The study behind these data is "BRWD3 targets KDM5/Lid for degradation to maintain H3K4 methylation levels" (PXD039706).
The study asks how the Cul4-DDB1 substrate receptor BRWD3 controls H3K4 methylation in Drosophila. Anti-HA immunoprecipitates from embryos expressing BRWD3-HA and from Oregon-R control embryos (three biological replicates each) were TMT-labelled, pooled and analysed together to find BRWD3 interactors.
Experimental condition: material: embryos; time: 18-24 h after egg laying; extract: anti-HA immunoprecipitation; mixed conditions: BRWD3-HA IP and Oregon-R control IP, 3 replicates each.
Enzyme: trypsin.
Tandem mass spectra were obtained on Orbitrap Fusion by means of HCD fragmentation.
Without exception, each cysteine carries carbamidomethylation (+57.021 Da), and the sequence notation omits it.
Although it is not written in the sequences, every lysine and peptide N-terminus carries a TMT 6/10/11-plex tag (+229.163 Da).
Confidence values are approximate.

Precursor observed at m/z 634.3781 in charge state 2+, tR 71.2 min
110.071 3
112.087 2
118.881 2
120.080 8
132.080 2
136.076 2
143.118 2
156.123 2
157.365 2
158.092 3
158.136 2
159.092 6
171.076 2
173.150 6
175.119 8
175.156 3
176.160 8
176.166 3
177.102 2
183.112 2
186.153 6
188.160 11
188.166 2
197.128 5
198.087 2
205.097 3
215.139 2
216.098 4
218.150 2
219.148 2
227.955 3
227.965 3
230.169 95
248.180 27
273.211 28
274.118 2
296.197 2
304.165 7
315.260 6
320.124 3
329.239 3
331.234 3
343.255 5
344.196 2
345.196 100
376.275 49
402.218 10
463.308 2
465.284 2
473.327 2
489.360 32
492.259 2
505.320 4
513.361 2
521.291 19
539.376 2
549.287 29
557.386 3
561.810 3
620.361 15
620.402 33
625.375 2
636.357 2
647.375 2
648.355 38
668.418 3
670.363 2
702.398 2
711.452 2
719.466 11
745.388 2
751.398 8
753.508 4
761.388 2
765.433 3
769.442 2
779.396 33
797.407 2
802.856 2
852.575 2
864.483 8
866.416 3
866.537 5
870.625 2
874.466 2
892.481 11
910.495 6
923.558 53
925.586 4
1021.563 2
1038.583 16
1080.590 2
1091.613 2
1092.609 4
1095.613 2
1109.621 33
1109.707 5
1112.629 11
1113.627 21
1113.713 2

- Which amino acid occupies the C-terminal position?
  K, lysine.

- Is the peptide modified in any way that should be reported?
  Yes, report deamidation on N1.

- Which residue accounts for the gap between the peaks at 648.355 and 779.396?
  Peak-to-peak difference 131.041; matches methionine (M), residue mass 131.040.

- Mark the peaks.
  376.275 y(1); 489.360 y(2); 620.402 y(3); 719.466 y(4); 866.537 y(5); 923.558 y(6); 345.196 b(1); 402.218 b(2); 549.287 b(3); 648.355 b(4); 779.396 b(5); 892.481 b(6); 761.388 b(5)-18; 874.466 b(6)-18; 521.291 a(3); 620.361 a(4); 751.398 a(5); 864.483 a(6); 625.375 precursor-18^2; 177.102 internal GF-28; 205.097 internal GF; 304.165 internal GFV; 120.080 immonium F; 230.169 cleaved tag

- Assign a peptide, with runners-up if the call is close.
  1. N[Deamidated]GFVMLK (prob. 0.99)